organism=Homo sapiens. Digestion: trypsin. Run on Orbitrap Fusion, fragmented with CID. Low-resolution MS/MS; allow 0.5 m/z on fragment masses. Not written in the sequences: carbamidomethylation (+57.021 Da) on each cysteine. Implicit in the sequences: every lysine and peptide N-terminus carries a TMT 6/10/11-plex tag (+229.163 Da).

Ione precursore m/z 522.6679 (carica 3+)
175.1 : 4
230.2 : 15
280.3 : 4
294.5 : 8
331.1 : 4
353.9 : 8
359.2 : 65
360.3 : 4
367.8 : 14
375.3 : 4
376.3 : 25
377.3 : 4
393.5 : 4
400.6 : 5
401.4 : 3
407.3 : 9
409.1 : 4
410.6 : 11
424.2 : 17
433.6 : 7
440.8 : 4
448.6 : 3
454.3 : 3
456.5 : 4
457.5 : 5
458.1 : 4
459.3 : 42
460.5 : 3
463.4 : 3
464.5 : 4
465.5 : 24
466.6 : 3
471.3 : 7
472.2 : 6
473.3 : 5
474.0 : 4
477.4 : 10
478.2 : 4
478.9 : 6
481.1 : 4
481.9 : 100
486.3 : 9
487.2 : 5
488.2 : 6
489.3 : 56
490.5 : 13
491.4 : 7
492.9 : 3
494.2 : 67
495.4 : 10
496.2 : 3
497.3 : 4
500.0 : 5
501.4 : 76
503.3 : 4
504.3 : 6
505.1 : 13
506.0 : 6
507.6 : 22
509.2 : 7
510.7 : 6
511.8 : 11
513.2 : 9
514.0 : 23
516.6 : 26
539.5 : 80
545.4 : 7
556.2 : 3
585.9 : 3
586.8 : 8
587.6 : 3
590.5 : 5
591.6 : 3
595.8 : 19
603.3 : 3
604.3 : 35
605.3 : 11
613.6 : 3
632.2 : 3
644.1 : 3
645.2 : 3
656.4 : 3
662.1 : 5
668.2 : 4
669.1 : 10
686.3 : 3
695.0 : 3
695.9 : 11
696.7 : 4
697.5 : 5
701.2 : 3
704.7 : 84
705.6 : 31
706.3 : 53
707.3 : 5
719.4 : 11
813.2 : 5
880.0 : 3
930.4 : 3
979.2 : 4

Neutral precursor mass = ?
A neutral mass of 1564.982 Da follows from (m/z − 1.00728) × 3.

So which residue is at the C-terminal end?
Lysine [K].

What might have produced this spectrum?
KFLDDIK
Posterior probability: 0.99

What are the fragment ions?
294.5 is b1++, 367.8 is b2++, 376.3 is y1, 377.3 is y1 iso1, 424.2 is b3++, 481.9 is b4++, 489.3 is y2, 516.6 is parent-H2O+++, 539.5 is b5++, 595.8 is b6++, 604.3 is y3, 605.3 is y3 iso1, 706.3 is a2, 719.4 is y4